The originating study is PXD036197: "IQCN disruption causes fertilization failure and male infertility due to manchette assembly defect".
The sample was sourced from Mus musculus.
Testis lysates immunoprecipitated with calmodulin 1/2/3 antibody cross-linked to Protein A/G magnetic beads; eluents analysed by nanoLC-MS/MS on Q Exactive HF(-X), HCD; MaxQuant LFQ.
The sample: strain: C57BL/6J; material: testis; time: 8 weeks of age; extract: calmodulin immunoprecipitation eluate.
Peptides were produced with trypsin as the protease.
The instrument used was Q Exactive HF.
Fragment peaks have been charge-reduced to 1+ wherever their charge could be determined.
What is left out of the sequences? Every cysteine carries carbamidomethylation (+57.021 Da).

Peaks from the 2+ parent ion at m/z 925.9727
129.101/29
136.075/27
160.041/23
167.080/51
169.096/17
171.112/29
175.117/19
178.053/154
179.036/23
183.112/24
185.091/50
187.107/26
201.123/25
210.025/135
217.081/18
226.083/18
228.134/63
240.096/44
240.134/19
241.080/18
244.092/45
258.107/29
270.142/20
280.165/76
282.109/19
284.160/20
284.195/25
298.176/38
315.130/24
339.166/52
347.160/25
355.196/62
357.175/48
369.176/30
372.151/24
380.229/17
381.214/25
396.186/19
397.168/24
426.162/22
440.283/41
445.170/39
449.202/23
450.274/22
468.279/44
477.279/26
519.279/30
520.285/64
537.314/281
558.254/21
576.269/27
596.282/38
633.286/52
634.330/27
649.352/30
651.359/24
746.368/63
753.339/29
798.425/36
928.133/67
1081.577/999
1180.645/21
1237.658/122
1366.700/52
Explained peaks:
175.117,y1
537.314,y5
651.359,y6
798.425,y7
1081.577,y10
1180.645,y11
1237.658,y12
1366.700,y13
228.134,b2
357.175,b3
520.285,y5-NH3
634.330,y6-NH3
339.166,b3-H2O
753.339,b7-NH3
167.080,int. PS-H2O
169.096,int. PA
185.091,int. PS
187.107,int. SV
226.083,int. NE-H2O
240.096,int. EQ-H2O
244.092,int. NE
258.107,int. EQ
284.160,int. VPS
315.130,int. QEG
372.151,int. NEQ
Putative IDs:
- LNEQEGVPSVFNPPPAR - 0.99
Mods: none; Formula: C82H127N23O26; Error: -0.8 ppm; Explained intensity: 60%; Bond coverage: 10 of 16; Source protein: FAS-associated factor 2 (Faf2, Q3TDN2); Order taken from the database: L1-N2, P8-V10, P13-A16